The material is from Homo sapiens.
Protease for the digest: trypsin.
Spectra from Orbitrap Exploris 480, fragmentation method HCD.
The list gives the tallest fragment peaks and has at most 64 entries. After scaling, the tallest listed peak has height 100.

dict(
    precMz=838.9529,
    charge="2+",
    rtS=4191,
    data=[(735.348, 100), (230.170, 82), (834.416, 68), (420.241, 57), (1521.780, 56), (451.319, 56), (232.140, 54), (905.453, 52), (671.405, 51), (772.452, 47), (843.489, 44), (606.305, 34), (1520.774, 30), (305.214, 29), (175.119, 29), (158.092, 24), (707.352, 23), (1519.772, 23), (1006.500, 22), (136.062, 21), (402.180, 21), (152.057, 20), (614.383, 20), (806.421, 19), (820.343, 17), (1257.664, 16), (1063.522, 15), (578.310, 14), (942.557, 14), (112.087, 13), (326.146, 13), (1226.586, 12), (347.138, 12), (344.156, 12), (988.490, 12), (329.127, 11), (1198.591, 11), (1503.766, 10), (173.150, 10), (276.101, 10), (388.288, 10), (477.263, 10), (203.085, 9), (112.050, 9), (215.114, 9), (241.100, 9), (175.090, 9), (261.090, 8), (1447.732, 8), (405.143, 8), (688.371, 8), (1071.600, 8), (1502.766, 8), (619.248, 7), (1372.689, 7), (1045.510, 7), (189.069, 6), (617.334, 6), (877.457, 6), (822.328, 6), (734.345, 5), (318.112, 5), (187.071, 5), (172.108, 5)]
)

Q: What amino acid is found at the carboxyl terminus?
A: K, lysine.

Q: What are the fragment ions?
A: 451.319 y1, 614.383 y2, 671.405 y3, 772.452 y4, 843.489 y5, 942.557 y6, 1071.600 y7, 1257.664 y9, 420.241 b1, 477.263 b2, 606.305 b3, 735.348 b4, 834.416 b5, 905.453 b6, 1006.500 b7, 1063.522 b8, 1226.586 b9, 988.490 b7-H2O, 1045.510 b8-H2O, 578.310 a3, 707.352 a4, 806.421 a5, 877.457 a6, 1198.591 a9, 187.071 internal-GE, 305.214 tag ion

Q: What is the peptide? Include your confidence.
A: (tmtpro)-DGEEVATGYK(tmtpro) (prob. 0.99)

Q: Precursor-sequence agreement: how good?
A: With a calculated m/z of 838.9530, the error comes to -0.1 ppm.

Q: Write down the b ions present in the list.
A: b1, b2, b3, b4, b5, b6, b7, b8 and b9.

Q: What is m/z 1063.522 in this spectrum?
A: Peak m/z 1063.522 -> b8: the first 8 residues (DGEEVATG), charge 1+.